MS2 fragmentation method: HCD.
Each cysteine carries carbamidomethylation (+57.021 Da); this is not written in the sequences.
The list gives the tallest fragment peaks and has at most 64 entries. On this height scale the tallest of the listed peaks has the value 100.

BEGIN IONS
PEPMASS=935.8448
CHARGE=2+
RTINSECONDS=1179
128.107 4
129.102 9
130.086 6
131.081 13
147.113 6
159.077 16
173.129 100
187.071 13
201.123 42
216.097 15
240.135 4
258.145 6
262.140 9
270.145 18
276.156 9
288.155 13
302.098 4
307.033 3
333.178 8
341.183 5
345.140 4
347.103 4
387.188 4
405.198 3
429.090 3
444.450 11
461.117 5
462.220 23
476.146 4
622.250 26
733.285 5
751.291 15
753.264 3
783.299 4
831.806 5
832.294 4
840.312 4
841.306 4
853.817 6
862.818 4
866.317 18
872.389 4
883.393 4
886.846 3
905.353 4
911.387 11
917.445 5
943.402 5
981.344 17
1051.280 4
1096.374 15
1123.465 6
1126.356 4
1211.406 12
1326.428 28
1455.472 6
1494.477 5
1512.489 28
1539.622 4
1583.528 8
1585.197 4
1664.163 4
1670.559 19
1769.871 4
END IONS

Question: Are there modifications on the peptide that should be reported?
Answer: Nope.

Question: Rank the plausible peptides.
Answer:
1) TVSAGEDDDDDECGEEK 0.99

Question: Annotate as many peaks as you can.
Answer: 173.129 a2+, 201.123 b2+, 1326.428 y11+, 1512.489 y13+, 622.250 y5+, 462.220 y4+, 1670.559 y15+, 866.317 y7+, 270.145 b3-H2O+, 981.344 y8+, 159.077 SA internal, 216.097 SAG internal, 1096.374 y9+, 751.291 y6+, 187.071 GE internal, 288.155 b3+, 131.081 SA-CO internal, 1211.406 y10+, 276.156 y2+, 129.102 y1-H2O+, 1583.528 y14+, 147.113 y1+, 130.086 y1-NH3+, 1455.472 y12+, 258.145 y2-H2O+, 733.285 y6-H2O+, 341.183 b4-H2O+, 1494.477 y13-H2O+, 461.117 DDDD internal, 476.146 ECGE internal, 387.188 y3-H2O+, 302.098 GED internal, 347.103 ECG internal, 345.140 SAGE internal, 405.198 y3+